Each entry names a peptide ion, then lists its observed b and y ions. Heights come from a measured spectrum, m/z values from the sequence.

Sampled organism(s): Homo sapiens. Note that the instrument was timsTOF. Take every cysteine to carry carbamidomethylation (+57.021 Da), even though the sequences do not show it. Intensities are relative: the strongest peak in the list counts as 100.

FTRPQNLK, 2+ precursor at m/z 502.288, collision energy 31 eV
249.1234 : 39 [b2]
374.2398 : 5 [y3]
405.2245 : 39 [b3]
502.2773 : 100 [b4]
502.2984 : 23 [y4]
599.3511 : 21 [y5]
630.3358 : 47 [b5]
744.3787 : 27 [b6]
755.4523 : 31 [y6]
856.4999 : 12 [y7]
857.4628 : 21 [b7]

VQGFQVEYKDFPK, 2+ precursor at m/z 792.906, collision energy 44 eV
244.1656 : 36 [y2]
391.2340 : 100 [y3]
432.2242 : 41 [b4]
506.2609 : 39 [y4]
560.2827 : 44 [b5]
634.3559 : 14 [y5]
659.3511 : 38 [b6]
788.3937 : 51 [b7]
797.4192 : 31 [y6]
926.4618 : 63 [y7]
1025.5303 : 16 [y8]
1153.5887 : 42 [y9]
1194.5790 : 39 [b10]
1357.6787 : 16 [y11]

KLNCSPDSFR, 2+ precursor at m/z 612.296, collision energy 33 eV
409.2194 : 73 [y3]
603.2919 : 85 [b5]
621.2991 : 30 [y5]
700.3447 : 49 [b6]
708.3311 : 54 [y6]
815.3716 : 100 [b7]
868.3618 : 36 [y7]
902.4036 : 27 [b8]
982.4047 : 28 [y8]
1095.4888 : 68 [y9]

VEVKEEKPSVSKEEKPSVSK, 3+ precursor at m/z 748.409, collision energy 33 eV
234.1448 : 5 [y2]
516.2902 : 35 [y9²⁺]
517.2980 : 22 [y5]
559.8062 : 59 [y10²⁺]
585.3243 : 13 [b5]
606.8271 : 9 [b11²⁺]
609.3405 : 40 [y11²⁺]
645.3930 : 29 [y6]
701.3828 : 100 [y13²⁺]
714.3668 : 26 [b6]
735.3959 : 67 [b13²⁺]
765.4303 : 29 [y14²⁺]
774.4356 : 25 [y7]
799.9172 : 49 [b14²⁺]
863.9647 : 32 [b15²⁺]
894.4729 : 38 [y16²⁺]
903.4782 : 40 [y8]
958.5204 : 18 [y17²⁺]
1005.5413 : 43 [b18²⁺]
1008.0546 : 43 [y18²⁺]
1026.5466 : 24 [b9]
1118.6052 : 21 [y10]

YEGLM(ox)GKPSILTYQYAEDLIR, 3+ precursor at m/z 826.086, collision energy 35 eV
463.2187 : 81 [b4]
585.7931 : 70 [y9²⁺]
603.3154 : 76 [b11²⁺]
645.3566 : 95 [y5]
653.8392 : 52 [b12²⁺]
716.3937 : 60 [y6]
795.3705 : 21 [b7]
799.4001 : 100 [b14²⁺]
841.4434 : 51 [y14²⁺]
879.4570 : 59 [y7]
880.9318 : 89 [b15²⁺]
916.4504 : 20 [b16²⁺]
1007.5156 : 57 [y8]
1007.5193 : 44 [y17²⁺]
1170.5790 : 50 [y9]
1271.6266 : 36 [y10]
1306.6711 : 17 [b12]

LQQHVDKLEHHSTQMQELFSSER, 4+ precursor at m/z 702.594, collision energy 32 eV
391.1936 : 39 [y3]
478.2256 : 95 [y4]
507.2674 : 38 [b4]
625.2940 : 81 [y5]
721.3628 : 93 [b6]
738.3781 : 86 [y6]
849.4577 : 83 [b7]
867.4207 : 55 [y7]
906.9442 : 54 [b15²⁺]
923.4128 : 100 [y15²⁺]
970.9734 : 89 [b16²⁺]
979.9549 : 40 [y16²⁺]
995.4792 : 38 [y8]
1035.4948 : 49 [b17²⁺]
1091.5844 : 10 [b9]
1365.7021 : 64 [b11]

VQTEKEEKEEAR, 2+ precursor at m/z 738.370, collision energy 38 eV
228.1343 : 65 [b2]
246.1561 : 55 [y2]
329.1819 : 99 [b3]
375.1987 : 86 [y3]
458.2245 : 70 [b4]
504.2412 : 24 [y4]
586.3195 : 56 [b5]
632.3362 : 46 [y5]
715.3621 : 87 [b6]
761.3788 : 74 [y6]
844.4047 : 56 [b7]
890.4214 : 100 [y7]
972.4996 : 50 [b8]
1018.5164 : 88 [y8]
1101.5422 : 99 [b9]
1147.5590 : 38 [y9]
1230.5848 : 55 [b10]
1248.6067 : 58 [y10]

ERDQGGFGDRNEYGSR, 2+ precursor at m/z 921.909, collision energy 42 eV
401.1779 : 55 [b3]
482.2358 : 100 [y4]
611.2784 : 54 [y5]
881.4224 : 55 [y7]
962.3962 : 70 [b9]
1442.6407 : 73 [y13]

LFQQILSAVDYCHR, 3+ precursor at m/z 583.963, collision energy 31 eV
261.1598 : 60 [b2]
425.1872 : 100 [y6²⁺]
472.2085 : 57 [y3]
630.3610 : 45 [b5]
635.2719 : 47 [y4]
750.2988 : 78 [y5]
849.3672 : 77 [y6]
920.4043 : 8 [y7]
1007.4363 : 36 [y8]
1120.5204 : 43 [y9]

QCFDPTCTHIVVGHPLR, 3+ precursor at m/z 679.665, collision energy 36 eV
514.3116 : 26 [y9²⁺]
522.3147 : 12 [y4]
551.1918 : 17 [b4]
564.8354 : 21 [y10²⁺]
574.2184 : 34 [b9²⁺]
579.3362 : 22 [y5]
678.4045 : 4 [y6]
680.2947 : 32 [b11²⁺]
695.3746 : 28 [y12²⁺]
743.9010 : 100 [y13²⁺]
777.4730 : 25 [y7]
801.4145 : 51 [y14²⁺]
890.5571 : 20 [y8]
954.9640 : 30 [y16²⁺]
1027.6160 : 5 [y9]
1128.6637 : 8 [y10]
1288.6943 : 4 [y11]

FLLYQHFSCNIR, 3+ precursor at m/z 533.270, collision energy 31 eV
374.2438 : 69 [b3]
467.2216 : 100 [y7²⁺]
562.2766 : 70 [y4]
649.3086 : 53 [y5]
669.3246 : 73 [y10²⁺]
796.3770 : 70 [y6]
802.4246 : 50 [b6]
933.4360 : 95 [y7]

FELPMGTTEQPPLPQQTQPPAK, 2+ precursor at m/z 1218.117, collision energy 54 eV
277.1183 : 65 [b2]
412.2554 : 98 [y4]
540.3140 : 51 [y5]
641.3617 : 57 [y6]
675.3171 : 69 [b6]
769.4203 : 39 [y7]
776.3647 : 44 [b7]
877.4124 : 51 [b8]
994.5316 : 88 [y9]
1107.6157 : 58 [y10]
1134.5135 : 20 [b10]
1204.6685 : 100 [y11]
1231.5664 : 50 [b11]
1301.7212 : 50 [y12]

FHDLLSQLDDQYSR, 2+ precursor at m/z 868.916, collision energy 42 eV
285.1346 : 61 [b2]
400.1616 : 84 [b3]
425.2143 : 29 [y3]
513.2456 : 100 [b4]
553.2729 : 37 [y4]
626.3297 : 98 [b5]
668.2998 : 33 [y5]
713.3617 : 26 [b6]
783.3268 : 38 [y6]
841.4203 : 18 [b7]
896.4108 : 17 [y7]
954.5043 : 51 [b8]
1024.4694 : 28 [y8]
1069.5312 : 27 [b9]
1111.5015 : 25 [y9]
1224.5854 : 22 [y10]
1337.6696 : 20 [y11]
1452.6965 : 16 [y12]